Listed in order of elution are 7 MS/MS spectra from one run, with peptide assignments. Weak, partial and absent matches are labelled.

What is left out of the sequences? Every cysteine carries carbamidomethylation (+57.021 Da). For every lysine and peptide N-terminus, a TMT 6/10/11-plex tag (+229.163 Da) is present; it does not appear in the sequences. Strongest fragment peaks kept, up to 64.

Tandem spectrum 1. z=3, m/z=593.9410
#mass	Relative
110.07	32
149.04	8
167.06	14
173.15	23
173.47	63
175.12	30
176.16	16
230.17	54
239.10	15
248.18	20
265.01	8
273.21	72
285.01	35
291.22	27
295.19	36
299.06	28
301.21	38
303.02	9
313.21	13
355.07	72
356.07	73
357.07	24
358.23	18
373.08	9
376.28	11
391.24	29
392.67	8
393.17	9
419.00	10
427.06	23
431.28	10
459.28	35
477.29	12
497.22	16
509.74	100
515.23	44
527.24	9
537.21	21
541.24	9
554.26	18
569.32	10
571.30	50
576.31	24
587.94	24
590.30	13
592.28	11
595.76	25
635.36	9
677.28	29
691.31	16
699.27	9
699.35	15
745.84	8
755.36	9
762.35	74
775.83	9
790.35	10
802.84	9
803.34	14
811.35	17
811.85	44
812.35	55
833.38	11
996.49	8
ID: SSGEGDAPETGAAHSR with a sodium ion in place of a proton (+21.982 Da); the site is not settled - long shot, 35%
Assignments: 110.07 -> immonium H | 175.12 -> y1+ | 230.17 -> intact tag | 509.74 -> y10++ | 587.94 -> prec-H2O+++ | 590.30 -> b4+ | 595.76 -> y12++ | 699.35 -> y7+ | 762.35 -> b6+ | 803.34 -> b15++ | 833.38 -> b7+

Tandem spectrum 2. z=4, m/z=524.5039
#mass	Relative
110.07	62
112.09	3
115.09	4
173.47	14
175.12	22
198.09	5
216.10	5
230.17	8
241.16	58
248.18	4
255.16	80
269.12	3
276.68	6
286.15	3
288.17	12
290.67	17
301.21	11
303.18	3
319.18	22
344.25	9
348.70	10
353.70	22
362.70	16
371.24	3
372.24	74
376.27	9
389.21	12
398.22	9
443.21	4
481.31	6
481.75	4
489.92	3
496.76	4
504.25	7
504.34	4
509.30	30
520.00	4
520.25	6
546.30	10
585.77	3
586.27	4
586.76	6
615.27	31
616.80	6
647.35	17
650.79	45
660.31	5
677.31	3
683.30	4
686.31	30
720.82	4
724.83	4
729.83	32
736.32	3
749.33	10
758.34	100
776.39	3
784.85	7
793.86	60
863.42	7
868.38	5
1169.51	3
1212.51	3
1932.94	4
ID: AAHAGSAAGSAESETGSVQR plus a sodium ion in place of a proton (+21.982 Da), site not determined - very likely, 90%
Assignments: 110.07 -> immonium H | 112.09 -> immonium R-NH3 | 175.12 -> y1+ | 198.09 -> internal-AGS-H2O | 216.10 -> internal-AGS | 230.17 -> intact tag | 255.16 -> b3++ | 286.15 -> y2-NH3+ | 290.67 -> b4++ | 301.21 -> b1+ | 303.18 -> y2+ | 319.18 -> b5++ | 344.25 -> a2+ | 353.70 -> b6-H2O++ | 362.70 -> b6++ | 372.24 -> b2+ | 389.21 -> b7-H2O++ | 398.22 -> b7++ | 481.31 -> a3+ | 496.76 -> b10-H2O++ | 509.30 -> b3+ | 520.00 -> prec-H2O++++ | 520.25 -> prec-NH3++++ | 546.30 -> y5+ | 586.76 -> y11++ | 615.27 -> y12++ | 616.80 -> b12++ | 647.35 -> y6+ | 650.79 -> y13++ | 660.31 -> b13++ | 677.31 -> y14-H2O++ | 686.31 -> y14++ | 720.82 -> y15-H2O++ | 724.83 -> b14++ | 729.83 -> y15++ | 749.33 -> y16-H2O++ | 758.34 -> y16++ | 776.39 -> y7+ | 784.85 -> y17-H2O++ | 793.86 -> y17++ | 863.42 -> y8+ | 1212.51 -> y12-NH3+

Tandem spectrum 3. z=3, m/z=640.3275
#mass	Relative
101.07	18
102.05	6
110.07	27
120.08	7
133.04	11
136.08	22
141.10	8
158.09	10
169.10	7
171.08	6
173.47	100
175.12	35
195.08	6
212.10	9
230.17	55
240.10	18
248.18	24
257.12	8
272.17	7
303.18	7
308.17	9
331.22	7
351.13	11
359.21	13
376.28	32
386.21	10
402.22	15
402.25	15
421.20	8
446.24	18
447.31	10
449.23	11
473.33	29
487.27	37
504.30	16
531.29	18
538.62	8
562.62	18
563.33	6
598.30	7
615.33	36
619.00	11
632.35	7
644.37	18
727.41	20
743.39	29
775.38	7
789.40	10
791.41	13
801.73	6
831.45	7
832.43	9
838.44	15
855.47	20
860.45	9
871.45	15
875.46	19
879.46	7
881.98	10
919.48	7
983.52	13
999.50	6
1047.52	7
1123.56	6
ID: EQQQQQQM[Oxidation]LEVQR as its M+1 isotope - near certain, 99%
Formula: C75[13C]4H133N24[15N]O28S
Calculated monoisotopic mass: 1916.9577 Da
Share of listed intensity explained: 41%
Stretches of unproven order: none
Assignments: 101.07 -> immonium Q | 102.05 -> immonium E | 158.09 -> y1-NH3+ | 175.12 -> y1+ | 230.17 -> intact tag | 303.18 -> y2+ | 331.22 -> a1+ | 359.21 -> b1+ | 402.25 -> y3+ | 487.27 -> b2+ | 531.29 -> y4+ | 598.30 -> b3-NH3+ | 615.33 -> b3+ | 644.37 -> y5+ | 727.41 -> y6-CH4SO+ | 743.39 -> b4+ | 791.41 -> y6+ | 855.47 -> y7-CH4SO+ | 871.45 -> b5+ | 919.48 -> y7+ | 983.52 -> y8-CH4SO+ | 999.50 -> b6+ | 1047.52 -> y8+

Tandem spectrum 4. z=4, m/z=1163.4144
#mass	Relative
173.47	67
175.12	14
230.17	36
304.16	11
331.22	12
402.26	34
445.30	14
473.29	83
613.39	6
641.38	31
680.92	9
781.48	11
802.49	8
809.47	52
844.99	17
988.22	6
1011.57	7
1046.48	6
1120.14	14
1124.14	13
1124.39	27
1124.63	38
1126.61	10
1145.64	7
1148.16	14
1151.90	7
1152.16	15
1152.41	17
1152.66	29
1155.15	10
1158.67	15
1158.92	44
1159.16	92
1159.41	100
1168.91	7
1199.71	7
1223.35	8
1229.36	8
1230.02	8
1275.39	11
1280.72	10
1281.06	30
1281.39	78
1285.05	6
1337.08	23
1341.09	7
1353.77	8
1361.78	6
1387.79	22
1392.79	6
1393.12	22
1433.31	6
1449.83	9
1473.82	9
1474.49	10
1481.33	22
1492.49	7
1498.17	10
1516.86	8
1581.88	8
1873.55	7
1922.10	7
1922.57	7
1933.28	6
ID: TAAPAPAPPKQEAPASPKPASKPAETPAVTLGNREER as its M+1 isotope - very likely, 90%
Formula: C194[13C]16H346N52[15N]4O61
Calculated monoisotopic mass: 4648.6112 Da
Share of listed intensity explained: 63%
Stretches of unproven order: P4-A5, P6-A7, P8-K10, Q11-E12, P14-S16, P17-K18, P19-E35
Assignments: 175.12 -> y1+ | 230.17 -> intact tag | 304.16 -> y2+ | 331.22 -> b1+ | 402.26 -> b2+ | 445.30 -> a3+ | 473.29 -> b3+ | 613.39 -> a5+ | 641.38 -> b5+ | 680.92 -> b10++ | 781.48 -> a7+ | 809.47 -> b7+ | 844.99 -> b13++ | 1011.57 -> y25+++ | 1126.61 -> y19++ | 1158.67 -> prec-H2O++++ | 1158.92 -> prec-NH3++++ | 1159.16 -> prec-NH3++++ isotope | 1159.41 -> prec-NH3++++ 2nd isotope | 1199.71 -> b18++ | 1281.06 -> y30+++ | 1281.39 -> y30+++ isotope | 1337.08 -> y32+++ | 1353.77 -> y21++ | 1393.12 -> y34+++ | 1481.33 -> y24++ | 1516.86 -> y25++

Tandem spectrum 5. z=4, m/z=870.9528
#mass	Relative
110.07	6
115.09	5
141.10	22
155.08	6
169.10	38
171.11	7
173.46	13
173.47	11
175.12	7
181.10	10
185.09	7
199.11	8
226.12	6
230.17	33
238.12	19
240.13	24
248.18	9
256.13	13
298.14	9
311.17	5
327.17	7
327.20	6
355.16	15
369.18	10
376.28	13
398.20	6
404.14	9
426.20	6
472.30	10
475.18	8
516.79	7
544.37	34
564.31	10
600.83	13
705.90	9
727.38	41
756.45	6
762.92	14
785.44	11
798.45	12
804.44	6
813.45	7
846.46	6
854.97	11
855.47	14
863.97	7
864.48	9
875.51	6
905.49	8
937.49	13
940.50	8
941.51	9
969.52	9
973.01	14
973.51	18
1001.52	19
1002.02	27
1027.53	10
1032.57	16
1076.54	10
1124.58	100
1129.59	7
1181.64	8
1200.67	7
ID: IEPGTAPHPAPLNTTM[Oxidation]AGPTGVPSAAAPAQNAAR as its M+1 isotope - very likely, 90%
Formula: C147[13C]4H244N43[15N]O48S
Calculated monoisotopic mass: 3478.7830 Da
Share of listed intensity explained: 73%
Stretches of unproven order: I1-E2, P3-A6, P7-H8, P9-A10, P11-L12, P19-V22, P28-A33
Assignments: 110.07 -> immonium H | 141.10 -> internal-AP-CO | 155.08 -> internal-PG | 169.10 -> internal-AP | 171.11 -> internal-PT-CO | 175.12 -> y1+ | 181.10 -> internal-PT-H2O | 185.09 -> internal-PS | 199.11 -> internal-PT | 226.12 -> internal-AGP | 230.17 -> intact tag | 238.12 -> internal-PGT-H2O | 240.13 -> internal-AAP | 256.13 -> internal-PGT | 311.17 -> internal-AAAP | 327.17 -> internal-PGTA | 398.20 -> internal-PSAAA | 472.30 -> b2+ | 516.79 -> b8++ | 600.83 -> b10++ | 705.90 -> b12++ | 727.38 -> y7+ | 762.92 -> b13++ | 798.45 -> b6+ | 804.44 -> b14-H2O++ | 813.45 -> b14++ | 854.97 -> b15-H2O++ | 855.47 -> b15-NH3++ | 863.97 -> b15++ | 864.48 -> b15++ isotope | 937.49 -> b16++ | 940.50 -> y10+ | 941.51 -> y10+ isotope | 973.01 -> b17++ | 973.51 -> b17++ isotope | 1001.52 -> b18++ | 1002.02 -> b18++ isotope | 1027.53 -> y11+ | 1032.57 -> b8+ | 1124.58 -> y12+ | 1200.67 -> b10+

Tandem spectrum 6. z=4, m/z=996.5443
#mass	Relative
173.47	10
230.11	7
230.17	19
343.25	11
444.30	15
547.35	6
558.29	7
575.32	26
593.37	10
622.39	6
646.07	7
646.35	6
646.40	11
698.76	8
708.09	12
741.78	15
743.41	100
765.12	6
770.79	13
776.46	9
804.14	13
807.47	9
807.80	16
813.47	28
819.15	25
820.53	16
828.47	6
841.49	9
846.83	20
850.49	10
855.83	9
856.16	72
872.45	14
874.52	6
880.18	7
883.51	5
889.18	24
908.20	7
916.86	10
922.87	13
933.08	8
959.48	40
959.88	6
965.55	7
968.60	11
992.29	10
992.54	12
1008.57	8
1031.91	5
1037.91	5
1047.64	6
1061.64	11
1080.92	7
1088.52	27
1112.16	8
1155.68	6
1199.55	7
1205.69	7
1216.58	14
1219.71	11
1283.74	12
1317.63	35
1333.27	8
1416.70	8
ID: LTPASEKPKPQAWTSQQVTQESEPAPTTTR as its M+1 isotope - near certain, 99%
Formula: C166[13C]12H288N43[15N]3O56
Calculated monoisotopic mass: 3981.1416 Da
Share of listed intensity explained: 74%
Stretches of unproven order: P3-E6, P8-K9, P10-Q11, P26-R30
Assignments: 230.11 -> internal-TQ | 230.17 -> intact tag | 343.25 -> b1+ | 444.30 -> b2+ | 547.35 -> b9+++ | 558.29 -> y5-NH3+ | 575.32 -> y5+ | 593.37 -> b7++ | 622.39 -> b11+++ | 646.07 -> b12+++ | 646.35 -> y6+ | 646.40 -> b12+++ isotope | 708.09 -> b13+++ | 741.78 -> b14+++ | 743.41 -> y7+ | 770.79 -> b15+++ | 813.47 -> b16+++ | 820.53 -> b9++ | 828.47 -> b6+ | 856.16 -> b17+++ | 872.45 -> y8+ | 889.18 -> b18+++ | 922.87 -> b19+++ | 933.08 -> b11++ | 959.48 -> y9+ | 965.55 -> b20+++ | 968.60 -> b12++ | 1008.57 -> b21+++ | 1061.64 -> b13++ | 1088.52 -> y10+ | 1112.16 -> b14++ | 1155.68 -> b15++ | 1199.55 -> y11-NH3+ | 1216.58 -> y11+ | 1219.71 -> b16++ | 1283.74 -> b17++ | 1317.63 -> y12+ | 1333.27 -> b18++ | 1416.70 -> y13+

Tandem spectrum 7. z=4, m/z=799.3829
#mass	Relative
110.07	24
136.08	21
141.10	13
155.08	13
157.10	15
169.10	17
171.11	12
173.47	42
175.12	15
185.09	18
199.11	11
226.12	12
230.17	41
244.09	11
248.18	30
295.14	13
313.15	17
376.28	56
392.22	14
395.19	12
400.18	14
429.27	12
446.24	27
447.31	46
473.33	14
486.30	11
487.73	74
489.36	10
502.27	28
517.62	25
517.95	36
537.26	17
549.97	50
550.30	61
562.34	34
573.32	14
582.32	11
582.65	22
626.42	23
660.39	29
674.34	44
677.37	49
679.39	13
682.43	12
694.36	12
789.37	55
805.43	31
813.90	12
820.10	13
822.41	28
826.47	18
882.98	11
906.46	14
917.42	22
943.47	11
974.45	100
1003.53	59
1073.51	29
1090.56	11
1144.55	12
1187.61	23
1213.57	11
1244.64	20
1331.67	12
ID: DTPMDQGVASMTSPSQSGPSPTQDDAK as its M+1 isotope - near certain, 99%
Formula: C125[13C]8H215N33[15N]2O51S2
Calculated monoisotopic mass: 3192.4957 Da
Share of listed intensity explained: 55%
Stretches of unproven order: D1-T2, P3-M4, S10-S13, P14-Q16, P21-T22
Assignments: 155.08 -> internal-GP | 157.10 -> internal-GV | 171.11 -> internal-VA | 185.09 -> internal-SP | 199.11 -> internal-TP | 230.17 -> intact tag | 244.09 -> internal-DQ | 295.14 -> internal-PSQ-H2O | 313.15 -> internal-PSQ | 376.28 -> y1+ | 400.18 -> internal-DQGV | 446.24 -> b2+ | 447.31 -> y2+ | 502.27 -> y7++ | 562.34 -> y3+ | 674.34 -> b4+ | 677.37 -> y4+ | 789.37 -> b5+ | 805.43 -> y5+ | 813.90 -> y14-NH3++ | 822.41 -> y14++ | 917.42 -> b6+ | 974.45 -> b7+ | 1003.53 -> y7+ | 1073.51 -> b8+ | 1090.56 -> y8+ | 1144.55 -> b9+ | 1187.61 -> y9+ | 1213.57 -> b10-H2O+ | 1244.64 -> y10+ | 1331.67 -> y11+

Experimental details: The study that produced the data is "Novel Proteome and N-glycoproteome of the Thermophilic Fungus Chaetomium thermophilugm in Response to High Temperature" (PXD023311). Sample: Thermochaetoides thermophila. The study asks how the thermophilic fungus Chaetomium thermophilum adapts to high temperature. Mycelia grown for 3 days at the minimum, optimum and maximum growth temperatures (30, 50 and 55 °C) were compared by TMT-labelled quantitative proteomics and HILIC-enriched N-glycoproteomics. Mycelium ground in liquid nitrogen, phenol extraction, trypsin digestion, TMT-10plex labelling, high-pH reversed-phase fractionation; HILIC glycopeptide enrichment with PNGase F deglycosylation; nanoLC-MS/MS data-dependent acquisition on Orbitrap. Experimental condition: strain: CGMCC 3.17990; material: mycelium; medium: CCM medium; time: 3 days growth; temperature: 30, 50 and 55 °C mixed in one TMT set; fraction: 2. Digested with trypsin. Instrument: Q Exactive Plus (fragmentation by HCD).